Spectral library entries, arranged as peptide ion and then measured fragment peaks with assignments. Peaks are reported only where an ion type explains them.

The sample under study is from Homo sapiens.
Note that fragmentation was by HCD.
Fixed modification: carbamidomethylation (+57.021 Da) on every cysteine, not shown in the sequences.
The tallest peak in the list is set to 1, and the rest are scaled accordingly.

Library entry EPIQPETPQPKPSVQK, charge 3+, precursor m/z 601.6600
129.102  0.17 [y1-H2O]
130.086  0.05 [y1-NH3]
147.113  0.13 [y1]
199.108  0.08 [a2]
209.092  0.13 [b2-H2O]
227.102  0.11 [b2]
258.145  0.03 [y2-NH3]
313.186  0.05 [KPS internal]
322.177  0.03 [b3-H2O]
328.149  0.11 [PET internal]
339.203  0.20 [PIQ internal]
392.240  0.03 [y7++]
450.236  0.07 [b4-H2O]
468.247  0.05 [b4]
504.795  0.11 [y9++]
546.315  0.03 [y10-H2O++]
553.264  0.04 [PETPQ internal]
555.322  0.14 [y10++]
558.328  0.10 [y5]
619.840  0.04 [y11++]
637.363  0.03 [PKPSVQ internal]
659.361  0.08 [y12-H2O++]
668.365  1.00 [y12++]
723.398  0.06 [y13-H2O++]
723.883  0.21 [y13-NH3++]
732.387  0.04 [y13++]
783.469  0.14 [y7]
795.385  0.04 [b7]
875.420  0.04 [b8-NH3]
1002.487  0.05 [b9-H2O]
1008.585  0.13 [y9]
P(correct): 99%

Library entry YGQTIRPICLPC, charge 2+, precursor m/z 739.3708
133.042  0.03 [Imm-C(cam)]
136.074  0.13 [Imm-Y]
179.048  0.23 [y1]
183.149  0.03 [PI-CO internal]
211.144  0.03 [PI internal]
221.092  0.03 [b2]
230.112  0.02 [QT internal]
276.101  1.00 [y2]
321.155  0.04 [a3]
349.149  0.04 [b3]
371.174  0.04 [y3-H2O]
389.184  0.04 [y3]
432.189  0.02 [b4-H2O]
450.199  0.01 [b4]
545.275  0.03 [b9++]
691.391  0.02 [a6]
701.369  0.02 [b6-H2O]
702.362  0.02 [b6-NH3]
719.383  0.09 [b6]
901.524  0.06 [a8]
915.449  0.05 [y7]
929.516  0.04 [b8]
1028.538  0.03 [y8]
1061.557  0.07 [a9]
1071.542  0.02 [b9-H2O]
1089.547  0.13 [b9]
1129.583  0.06 [y9]
1174.637  0.92 [a10]
1202.632  0.16 [b10]
1314.665  0.03 [y11]
P(correct): 99%

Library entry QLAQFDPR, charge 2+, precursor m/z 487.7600
158.093  0.01 [y1-NH3]
175.119  0.10 [y1]
200.103  0.07 [AQ internal]
214.155  0.09 [a2]
224.139  0.05 [b2-H2O]
225.123  0.02 [b2-NH3]
242.150  0.03 [b2]
254.161  0.02 [y2-H2O]
255.145  0.04 [y2-NH3]
272.171  1.00 [y2]
295.175  0.02 [b3-H2O]
296.159  0.04 [b3-NH3]
313.186  0.05 [b3]
391.160  0.02 [QFD internal]
423.235  0.03 [b4-H2O]
424.218  0.02 [b4-NH3]
462.198  0.01 [AQFD internal]
534.266  0.04 [y4]
570.303  0.02 [b5-H2O]
645.298  0.02 [y5-NH3]
662.325  0.04 [y5]
685.329  0.20 [b6-H2O]
733.361  0.10 [y6]
846.448  0.01 [y7]
P(correct): 90%

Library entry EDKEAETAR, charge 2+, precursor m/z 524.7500
84.045  0.02 [Imm-E-H2O]
84.081  0.11 [Imm-K-NH3]
102.055  0.03 [a1]
158.093  0.02 [y1-NH3]
175.119  0.06 [y1]
217.082  0.02 [a2]
227.066  0.02 [b2-H2O]
244.129  0.04 [DK internal]
245.077  0.01 [b2]
246.156  0.03 [y2]
347.204  0.09 [y3]
355.160  0.04 [b3-H2O]
373.174  0.03 [b3]
394.201  0.05 [y7-NH3++]
402.714  0.23 [y7++]
460.227  0.09 [y8++]
476.247  0.11 [y4]
484.203  0.09 [b4-H2O]
502.213  0.03 [b4]
515.744  1.00 [precursor-H2O++]
547.284  0.31 [y5]
555.239  0.02 [b5-H2O]
676.325  0.29 [y6]
804.425  0.04 [y7]
P(correct): 99%

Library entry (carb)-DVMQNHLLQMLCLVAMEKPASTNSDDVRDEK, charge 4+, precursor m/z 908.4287
258.107  0.18 [b2]
258.143  0.31 [y2-H2O]
260.105  0.07 [MQ internal]
274.121  0.14 [LC internal]
276.154  0.24 [y2]
323.678  0.06 [y5++]
332.128  0.06 [AME internal]
373.189  0.13 [LQM internal]
405.160  0.08 [MLC internal]
497.739  0.18 [b8++]
547.281  0.07 [y4]
561.769  0.49 [b9++]
627.288  0.46 [b10++]
631.623  0.06 [y17+++]
631.958  0.09 [y17+++ isotope]
633.281  0.06 [y11++]
646.349  0.38 [y5]
664.643  0.06 [y18+++]
664.981  0.08 [y18+++ isotope]
683.830  0.28 [b11++]
717.324  0.37 [y13++]
755.686  0.05 [y20+++]
761.377  0.20 [y6]
763.850  0.11 [b12++]
768.301  0.12 [b6]
781.372  0.27 [y14++]
836.889  0.07 [y15-H2O++]
837.384  0.09 [y15-NH3++]
845.894  0.17 [y15++]
876.407  0.09 [y7]
881.389  0.27 [b7]
902.409  0.07 [y16-H2O++]
911.413  0.42 [y16++]
937.921  0.09 [y17-H2O++]
938.421  0.13 [y17-NH3++]
946.932  1.00 [y17++]
963.431  0.11 [y8]
987.453  0.09 [y18-H2O++]
994.473  0.41 [b8]
996.467  0.74 [y18++]
1044.502  0.07 [y19-NH3++]
1053.007  0.33 [y19++]
1077.477  0.09 [y9]
1094.534  0.15 [a9]
1105.512  0.11 [b9-NH3]
1119.193  0.13 [b29+++]
1122.531  0.80 [b9]
1133.023  0.45 [y20++]
1178.533  0.07 [y10]
1247.545  0.07 [y11-H2O]
1253.570  0.41 [b10]
1265.564  0.06 [y11]
1366.653  0.28 [b11]
1415.628  0.08 [y13-H2O]
1433.643  0.57 [y13]
1526.678  0.08 [b12]
1639.778  0.06 [b13]
P(correct): 99%

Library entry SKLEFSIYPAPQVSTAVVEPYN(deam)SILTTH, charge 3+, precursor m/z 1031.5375
101.071  0.14 [Imm-Q]
102.055  0.11 [Imm-E]
110.071  0.33 [Imm-H]
120.081  0.56 [Imm-F]
136.075  0.51 [Imm-Y]
141.102  0.12 [PA-CO internal]
143.118  0.10 [AV-CO internal]
156.076  0.42 [y1]
169.097  0.24 [PA internal]
171.113  0.12 [AV internal]
171.148  0.13 [VV-CO internal]
173.128  0.16 [SI-CO internal]
187.143  0.12 [LT-CO internal]
197.128  0.17 [LT-H2O internal]
199.144  0.11 [VV internal]
199.182  0.15 [IL-CO internal]
200.139  0.11 [QV-CO internal]
201.123  0.24 [SI internal]
215.138  0.15 [LT internal]
216.134  0.10 [b2]
226.118  0.85 [PQ internal]
227.102  0.14 [EP internal]
227.175  0.18 [IL internal]
228.135  0.16 [QV internal]
233.129  0.19 [YP-CO internal]
257.125  0.26 [y2]
261.124  0.20 [YP internal]
325.186  0.54 [PQV internal]
332.160  0.12 [YPA internal]
358.173  0.31 [y3]
374.209  0.11 [IYP internal]
394.209  0.31 [PAPQ internal]
412.220  0.17 [PQVS internal]
453.242  0.12 [y4-H2O]
471.256  0.32 [y4]
493.279  0.25 [PAPQV internal]
523.758  0.12 [y9++]
524.257  0.13 [y9++ isotope]
584.342  0.12 [y5]
605.329  0.13 [b5]
671.370  0.43 [y6]
681.358  0.12 [b12++]
689.348  0.12 [PYN(deam)SIL internal]
692.354  0.13 [b6]
768.381  0.16 [y7-H2O]
786.397  0.42 [y7]
805.446  0.22 [b7]
949.460  0.13 [y8]
950.486  0.25 [b8-H2O]
968.513  0.41 [b8]
1028.504  0.12 [y9-H2O]
1046.516  1.00 [y9]
1136.599  0.50 [b10]
1157.550  0.29 [y10-H2O]
1175.559  0.20 [y10]
1274.617  0.31 [y11]
1373.693  0.13 [y12]
P(correct): 99%